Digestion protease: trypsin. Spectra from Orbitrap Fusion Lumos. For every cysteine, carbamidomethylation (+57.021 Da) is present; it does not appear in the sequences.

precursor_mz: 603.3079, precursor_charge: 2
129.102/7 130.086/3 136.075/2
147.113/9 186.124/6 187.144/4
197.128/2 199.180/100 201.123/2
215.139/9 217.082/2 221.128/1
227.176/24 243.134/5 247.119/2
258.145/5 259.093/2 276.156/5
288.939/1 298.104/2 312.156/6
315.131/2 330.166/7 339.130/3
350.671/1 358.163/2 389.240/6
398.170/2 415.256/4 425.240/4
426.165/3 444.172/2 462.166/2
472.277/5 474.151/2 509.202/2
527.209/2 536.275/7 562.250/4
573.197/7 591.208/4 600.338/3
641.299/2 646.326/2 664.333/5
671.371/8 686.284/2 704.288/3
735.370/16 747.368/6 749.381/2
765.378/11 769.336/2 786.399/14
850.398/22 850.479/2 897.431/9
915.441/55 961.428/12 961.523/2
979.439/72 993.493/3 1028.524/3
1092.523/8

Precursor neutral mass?
1204.601 Da; that is (m/z − 1.00728) times 2.

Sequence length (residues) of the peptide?
Peptide length = 10 residues.

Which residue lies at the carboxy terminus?
That is lysine (K).

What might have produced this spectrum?
LIEDAQM[Oxidation]LEK (0.99)

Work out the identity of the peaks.
199.180 = a2, 979.439 = y8, 915.441 = y8-64, 227.176 = b2, 850.398 = y7, 735.370 = y6, 786.399 = y7-64, 961.428 = y8-18, 147.113 = y1, 215.139 = IE-28 internal, 671.371 = y6-64, 1092.523 = y9, 129.102 = y1-18, 536.275 = y4, 389.240 = y3, 472.277 = y4-64, 258.145 = y2-18, 243.134 = IE internal, 276.156 = y2, 664.333 = y5, 1028.524 = y9-64, 130.086 = y1-17, 600.338 = y5-64, 444.172 = EDAQ internal, 462.166 = DAQM[Oxidation] internal, 358.163 = IED internal, 315.131 = DAQ internal, 646.326 = y5-18

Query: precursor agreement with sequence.
Expected m/z 603.3077; deviation +0.3 ppm.

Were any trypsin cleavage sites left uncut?
None present.

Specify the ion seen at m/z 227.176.
The m/z 227.176 peak is b2, meaning the first 2 residues (LI), charge 1+.

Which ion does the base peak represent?
The peak at m/z 199.180 belongs to a2, i.e. the first 2 residues (LI), charge 1+, minus CO.